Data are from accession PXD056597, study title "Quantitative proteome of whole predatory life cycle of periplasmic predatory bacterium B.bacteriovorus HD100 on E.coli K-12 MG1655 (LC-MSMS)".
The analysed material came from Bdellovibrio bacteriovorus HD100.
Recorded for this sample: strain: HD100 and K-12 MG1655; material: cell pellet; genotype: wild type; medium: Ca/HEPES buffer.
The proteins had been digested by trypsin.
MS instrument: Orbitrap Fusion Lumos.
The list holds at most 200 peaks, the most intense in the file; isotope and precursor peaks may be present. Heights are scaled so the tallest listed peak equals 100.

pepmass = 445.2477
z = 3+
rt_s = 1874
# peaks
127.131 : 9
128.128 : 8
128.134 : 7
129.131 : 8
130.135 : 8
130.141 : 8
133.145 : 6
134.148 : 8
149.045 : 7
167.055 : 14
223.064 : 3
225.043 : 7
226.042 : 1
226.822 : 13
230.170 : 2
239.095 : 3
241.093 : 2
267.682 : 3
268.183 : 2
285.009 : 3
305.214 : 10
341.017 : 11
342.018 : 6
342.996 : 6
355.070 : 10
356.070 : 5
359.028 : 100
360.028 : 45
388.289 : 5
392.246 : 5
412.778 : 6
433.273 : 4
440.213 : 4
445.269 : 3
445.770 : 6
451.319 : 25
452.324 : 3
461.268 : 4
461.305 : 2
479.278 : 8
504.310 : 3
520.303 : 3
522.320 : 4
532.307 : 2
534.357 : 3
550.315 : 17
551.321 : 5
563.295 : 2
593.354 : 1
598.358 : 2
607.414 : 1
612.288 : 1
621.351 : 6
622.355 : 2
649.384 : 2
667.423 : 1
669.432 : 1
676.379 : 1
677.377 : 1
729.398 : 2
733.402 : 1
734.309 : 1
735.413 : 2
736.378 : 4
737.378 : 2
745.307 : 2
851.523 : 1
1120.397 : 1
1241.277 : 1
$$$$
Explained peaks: 451.319 (y1), 550.315 (b3), 305.214 (cleaved tag), 127.131 (reporter), 128.128 (reporter), 129.131 (reporter), 130.135 (reporter), 479.278 (b2), 134.148 (reporter), 130.141 (reporter), 128.134 (reporter), 133.145 (reporter), 621.351 (b4), 392.246 (b1), 551.321 (b3 isotope), 736.378 (b5), 522.320 (a3), 461.268 (b2-18), 452.324 (y1 isotope), 534.357 (y2-64), 737.378 (b5 isotope), 622.355 (b4 isotope), 649.384 (y3-64), 532.307 (b3-18), 598.358 (y2), 593.354 (a4)
Candidate: (tmtpro)-SSAADM(ox)K(tmtpro) (99%)
Formula: C43[13C]14H98N10[15N]4O19S
Backbone bonds with an ion: 6 of 6
From protein: Tail-specific protease (prc, Q6MP94)
Residues: 371-377
Observed mass: 1332.721 Da